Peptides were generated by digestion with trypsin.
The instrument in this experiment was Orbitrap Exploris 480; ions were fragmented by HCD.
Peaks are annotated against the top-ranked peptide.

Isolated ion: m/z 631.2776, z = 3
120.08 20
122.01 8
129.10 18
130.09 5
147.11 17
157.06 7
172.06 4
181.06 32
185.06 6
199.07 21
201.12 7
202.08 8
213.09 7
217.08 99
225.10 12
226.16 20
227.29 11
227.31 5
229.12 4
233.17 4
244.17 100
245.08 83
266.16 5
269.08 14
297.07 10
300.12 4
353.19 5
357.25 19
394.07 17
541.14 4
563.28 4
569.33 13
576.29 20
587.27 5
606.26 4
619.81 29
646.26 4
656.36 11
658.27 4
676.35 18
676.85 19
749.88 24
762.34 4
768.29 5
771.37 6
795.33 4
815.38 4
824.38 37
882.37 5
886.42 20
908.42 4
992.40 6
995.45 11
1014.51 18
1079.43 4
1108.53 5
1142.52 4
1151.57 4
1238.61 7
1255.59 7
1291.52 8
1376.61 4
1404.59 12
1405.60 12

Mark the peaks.
120.08 Imm-F, 129.10 y1-H2O, 130.09 y1-NH3, 147.11 y1, 201.12 internal LS, 213.09 internal PD, 217.08 a2, 225.10 internal SH, 226.16 y2-H2O, 229.12 internal DL, 244.17 y2, 245.08 b2, 266.16 internal HK, 269.08 internal C[Methylthio]F-CO, 297.07 internal C[Methylthio]F, 300.12 internal DSP, 353.19 internal SHK, 357.25 y3, 394.07 b3, 541.14 b4, 569.33 y5, 576.29 y10 2+, 619.81 y11 2+, 656.36 y6, 676.35 y12 2+, 676.85 y12 2+ iso1, 749.88 y13 2+, 768.29 b13 2+, 815.38 y14-H2O 2+, 824.38 y14 2+, 886.42 y8, 1014.51 y9, 1151.57 y10, 1238.61 y11

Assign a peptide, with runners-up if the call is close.
- N[Deamidated]EC[Methylthio]FLSHKDDSPDLPK [confident, 98%]

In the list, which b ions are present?
b2, b3, b4 and b13.

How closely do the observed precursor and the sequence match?
The m/z calculates to 631.2782, so the error is -1.0 ppm.

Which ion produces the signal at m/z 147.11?
m/z 147.11 = y1; the last residue (K), charge 1+.